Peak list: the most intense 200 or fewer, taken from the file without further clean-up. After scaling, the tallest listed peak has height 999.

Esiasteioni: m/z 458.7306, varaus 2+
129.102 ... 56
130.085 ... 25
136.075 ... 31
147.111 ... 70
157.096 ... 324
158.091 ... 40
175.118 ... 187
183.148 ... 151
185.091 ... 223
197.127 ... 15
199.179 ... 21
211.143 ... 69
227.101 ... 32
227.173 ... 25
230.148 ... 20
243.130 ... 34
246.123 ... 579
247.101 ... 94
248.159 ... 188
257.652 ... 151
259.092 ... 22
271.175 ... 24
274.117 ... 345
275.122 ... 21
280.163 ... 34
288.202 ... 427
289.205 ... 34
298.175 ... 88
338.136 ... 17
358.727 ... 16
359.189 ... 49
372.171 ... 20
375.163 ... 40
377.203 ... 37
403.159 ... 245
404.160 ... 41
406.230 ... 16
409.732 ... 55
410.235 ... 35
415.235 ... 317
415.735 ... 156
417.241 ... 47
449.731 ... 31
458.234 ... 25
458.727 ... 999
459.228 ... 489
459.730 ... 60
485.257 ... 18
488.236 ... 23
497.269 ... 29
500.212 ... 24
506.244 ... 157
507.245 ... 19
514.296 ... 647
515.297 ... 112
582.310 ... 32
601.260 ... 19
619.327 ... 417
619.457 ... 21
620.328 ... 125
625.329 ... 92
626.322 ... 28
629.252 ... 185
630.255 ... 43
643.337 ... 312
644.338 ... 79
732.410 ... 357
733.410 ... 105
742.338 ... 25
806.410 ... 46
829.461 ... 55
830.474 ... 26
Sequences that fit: unassigned

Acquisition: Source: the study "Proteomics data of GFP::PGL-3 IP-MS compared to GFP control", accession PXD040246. Material from Caenorhabditis elegans was analysed. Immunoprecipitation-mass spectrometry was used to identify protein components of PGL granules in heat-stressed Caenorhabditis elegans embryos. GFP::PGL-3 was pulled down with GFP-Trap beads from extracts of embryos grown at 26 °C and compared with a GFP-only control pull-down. Sample details: material: embryos; treatment: heat stress (26 °C); extract: GFP-Trap immunoprecipitation. Proteins were cut into peptides with trypsin. Acquisition details: instrument Orbitrap Exploris 480, fragmentation HCD.